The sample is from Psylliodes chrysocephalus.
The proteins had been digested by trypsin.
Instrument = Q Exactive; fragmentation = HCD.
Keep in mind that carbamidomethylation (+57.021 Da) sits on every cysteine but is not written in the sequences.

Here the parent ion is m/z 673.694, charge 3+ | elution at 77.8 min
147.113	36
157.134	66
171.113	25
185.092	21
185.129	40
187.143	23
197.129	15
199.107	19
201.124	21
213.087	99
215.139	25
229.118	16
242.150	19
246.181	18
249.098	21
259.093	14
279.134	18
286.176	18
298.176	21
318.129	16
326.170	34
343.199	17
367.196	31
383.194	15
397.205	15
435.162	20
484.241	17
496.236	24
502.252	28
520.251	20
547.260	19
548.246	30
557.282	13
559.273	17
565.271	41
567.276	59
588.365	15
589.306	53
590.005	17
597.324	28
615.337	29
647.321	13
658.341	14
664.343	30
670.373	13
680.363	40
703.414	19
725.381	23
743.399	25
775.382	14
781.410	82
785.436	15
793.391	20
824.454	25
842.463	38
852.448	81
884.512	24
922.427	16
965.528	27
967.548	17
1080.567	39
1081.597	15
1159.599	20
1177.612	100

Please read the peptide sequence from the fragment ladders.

The precursor ion at m/z 673.694 carries charge 3+, so its neutral mass is 2018.060 Da.

y-ion series, C-terminus onward, starting at 19.018 (water plus a proton):
y1 147.113: +128.095 = K
y3 367.196: +220.083 = a gap (could be G + Y, in either order)
y4 496.236: +129.040 = E
y5 567.276: +71.040 = A
y6 680.363: +113.087 = L/I
y7 781.410: +101.047 = T
y8 852.448: +71.038 = A
y9 965.528: +113.080 = L/I
y10 1080.567: +115.039 = D
y11 1177.612: +97.045 = P
What is left from the last y ion to MH+: 841.46 = a gap that this step does not resolve

b series, read from the N-terminus, starting from a proton (1.007):
b2 185.129: +184.122 = a gap (could be A + L/I, in either order)
b3 286.176: +101.047 = T
b5 502.252: +216.076 = a gap (could be D + T, or E + S, in either order)
b6 615.337: +113.085 = L/I
b7 743.399: +128.062 = Q
b8 842.463: +99.064 = V

These singly charged ions give only part of the sequence: <gap 184.122>T<gap 216.076>LQVPDLATLAE<gap 220.083>K. Read L as L or I.

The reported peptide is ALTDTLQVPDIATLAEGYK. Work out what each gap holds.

AL accounts for the 184.122 gap (calc. 184.121).
DT accounts for the 216.076 gap (calc. 216.075).
GY accounts for the 220.083 gap (calc. 220.085).
Its calculated mass is 2018.057 Da, and the precursor gives 2018.060.

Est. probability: 99%
Peak annotations: 147.11 [y1 +K], 367.20 [y3 +GY], 496.24 [y4 +E], 567.28 [y5 +A], 680.36 [y6 +L], 781.41 [y7 +T], 852.45 [y8 +A], 965.53 [y9 +I], 1080.57 [y10 +D], 1177.61 [y11 +P], 589.31 [y11^2], 185.13 [b2 +AL], 286.18 [b3 +T], 502.25 [b5 +DT], 615.34 [b6 +L], 743.40 [b7 +Q], 842.46 [b8 +V], 1159.60 [y11-H2O], 383.19 [b4-H2O], 484.24 [b5-H2O], 597.32 [b6-H2O], 725.38 [b7-H2O], 824.45 [b8-H2O], 157.13 [a2], 185.09 [internal PD-CO], 187.14 [internal LT-CO], 197.13 [internal VP], 201.12 [internal DI-CO], 213.09 [internal PD], 215.14 [internal LT], 229.12 [internal DI], 242.15 [internal LQ], 318.13 [internal TDT], 326.17 [internal PDI], 343.20 [internal TLQ]